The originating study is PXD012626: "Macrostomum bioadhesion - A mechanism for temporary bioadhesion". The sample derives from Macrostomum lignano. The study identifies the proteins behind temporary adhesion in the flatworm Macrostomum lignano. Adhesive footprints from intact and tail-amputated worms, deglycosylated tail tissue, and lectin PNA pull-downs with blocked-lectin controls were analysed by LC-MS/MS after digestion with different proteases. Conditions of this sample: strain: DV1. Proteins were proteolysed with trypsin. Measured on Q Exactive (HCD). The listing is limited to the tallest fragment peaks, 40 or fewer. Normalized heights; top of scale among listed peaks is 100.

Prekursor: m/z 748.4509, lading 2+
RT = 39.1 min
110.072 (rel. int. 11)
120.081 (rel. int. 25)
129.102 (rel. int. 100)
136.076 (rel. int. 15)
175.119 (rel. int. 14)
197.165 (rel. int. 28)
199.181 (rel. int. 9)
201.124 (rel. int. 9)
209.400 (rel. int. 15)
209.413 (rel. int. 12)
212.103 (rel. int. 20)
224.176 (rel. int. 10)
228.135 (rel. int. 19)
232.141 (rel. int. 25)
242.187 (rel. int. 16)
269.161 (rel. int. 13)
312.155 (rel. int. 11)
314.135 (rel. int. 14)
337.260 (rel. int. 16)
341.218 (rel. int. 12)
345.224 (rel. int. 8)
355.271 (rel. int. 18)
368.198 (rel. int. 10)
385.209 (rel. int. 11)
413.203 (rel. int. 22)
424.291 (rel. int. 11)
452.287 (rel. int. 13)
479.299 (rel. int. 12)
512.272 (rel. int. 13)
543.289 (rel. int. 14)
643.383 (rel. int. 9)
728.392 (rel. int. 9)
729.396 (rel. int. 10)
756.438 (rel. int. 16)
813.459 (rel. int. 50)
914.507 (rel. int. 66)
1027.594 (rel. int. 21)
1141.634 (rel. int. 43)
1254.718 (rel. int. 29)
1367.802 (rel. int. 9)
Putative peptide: KLINLTGPNSIIGR
Certainty: confident
Modified residues: none | Molecular formula: C66H118N20O19 | Calculated monoisotopic mass: 1494.8882 Da | Error: -0.6 ppm | Explained intensity: 53% | Backbone bonds with an ion: 10 of 13 | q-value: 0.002 | Measured neutral mass: 1494.887 Da | Termini: one end was not made by the enzyme
Fragment annotation:
110.072 (rel. int. 11) = unknown
120.081 (rel. int. 25) = unknown
129.102 (rel. int. 100) = unknown
136.076 (rel. int. 15) = unknown
175.119 (rel. int. 14) = y1
197.165 (rel. int. 28) = unknown
199.181 (rel. int. 9) = unknown
201.124 (rel. int. 9) = int(SI)
209.400 (rel. int. 15) = unknown
209.413 (rel. int. 12) = unknown
212.103 (rel. int. 20) = int(PN)
224.176 (rel. int. 10) = b2-H2O
228.135 (rel. int. 19) = int(IN)
232.141 (rel. int. 25) = y2
242.187 (rel. int. 16) = b2
269.161 (rel. int. 13) = unknown
312.155 (rel. int. 11) = unknown
314.135 (rel. int. 14) = unknown
337.260 (rel. int. 16) = b3-H2O
341.218 (rel. int. 12) = int(LIN)
345.224 (rel. int. 8) = y3
355.271 (rel. int. 18) = b3
368.198 (rel. int. 10) = unknown
385.209 (rel. int. 11) = unknown
413.203 (rel. int. 22) = unknown
424.291 (rel. int. 11) = unknown
452.287 (rel. int. 13) = b4-NH3
479.299 (rel. int. 12) = unknown
512.272 (rel. int. 13) = unknown
543.289 (rel. int. 14) = unknown
643.383 (rel. int. 9) = unknown
728.392 (rel. int. 9) = unknown
729.396 (rel. int. 10) = unknown
756.438 (rel. int. 16) = y7
813.459 (rel. int. 50) = y8
914.507 (rel. int. 66) = y9
1027.594 (rel. int. 21) = y10
1141.634 (rel. int. 43) = y11
1254.718 (rel. int. 29) = y12
1367.802 (rel. int. 9) = y13